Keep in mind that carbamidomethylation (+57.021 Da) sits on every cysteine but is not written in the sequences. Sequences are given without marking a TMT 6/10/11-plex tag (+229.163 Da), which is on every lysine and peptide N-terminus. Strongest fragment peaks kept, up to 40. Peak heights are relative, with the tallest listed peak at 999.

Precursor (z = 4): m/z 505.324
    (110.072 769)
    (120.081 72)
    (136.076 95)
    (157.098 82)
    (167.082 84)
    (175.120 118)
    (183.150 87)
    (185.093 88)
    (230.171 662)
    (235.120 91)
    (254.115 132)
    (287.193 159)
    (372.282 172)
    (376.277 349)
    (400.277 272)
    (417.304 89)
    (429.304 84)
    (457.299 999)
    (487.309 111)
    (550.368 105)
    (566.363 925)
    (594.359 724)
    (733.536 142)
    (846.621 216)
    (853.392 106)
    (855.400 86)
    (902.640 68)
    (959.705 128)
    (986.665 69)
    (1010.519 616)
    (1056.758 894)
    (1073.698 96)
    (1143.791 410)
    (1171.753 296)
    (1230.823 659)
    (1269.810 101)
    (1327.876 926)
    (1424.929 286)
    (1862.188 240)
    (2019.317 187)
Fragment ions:
* 376.28 = y_1 +K
* 733.54 = y_2 +K
* 846.62 = y_3 +L
* 959.71 = y_4 +L
* 1056.76 = y_5 +P
* 1143.79 = y_6 +S
* 1230.82 = y_7 +S
* 1327.88 = y_8 +P
* 1424.93 = y_9 +P
* 287.19 = b_1 +G
* 400.28 = b_2 +L
* 457.30 = b_3 +G
* 594.36 = b_4 +H
* 372.28 = a_2
* 429.30 = a_3
* 566.36 = a_4
* 157.10 = int. PS-CO
* 167.08 = int. PS-H2O
* 185.09 = int. PS
* 235.12 = int. HP
* 110.07 = imm. H
* 230.17 = tag ion
Likeliest peptide: GLGHPPSSPLLKK
Estimated probability: 0.99
Runners-up: none
Cleavages seen: 12 of 12
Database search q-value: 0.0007
Precursor neutral mass: 2017.267 Da
Order not shown by the fragments: none

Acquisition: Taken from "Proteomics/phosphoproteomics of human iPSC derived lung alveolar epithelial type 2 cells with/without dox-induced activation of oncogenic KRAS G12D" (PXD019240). Species sampled: Homo sapiens. Experimental condition: strain: iPSC line with NKX2-1 GFP and SFTPC tdTomato reporters; material: iPSC-derived alveolar epithelial type 2 cells; genotype: doxycycline-inducible KRAS G12D in AAVS1; extract: whole proteome; tmt mix: doxycycline vs vehicle. The sample was digested using trypsin. Instrument of acquisition: Q Exactive HF-X. Fragment m/z values are singly charged equivalents where a charge could be assigned, and as recorded otherwise.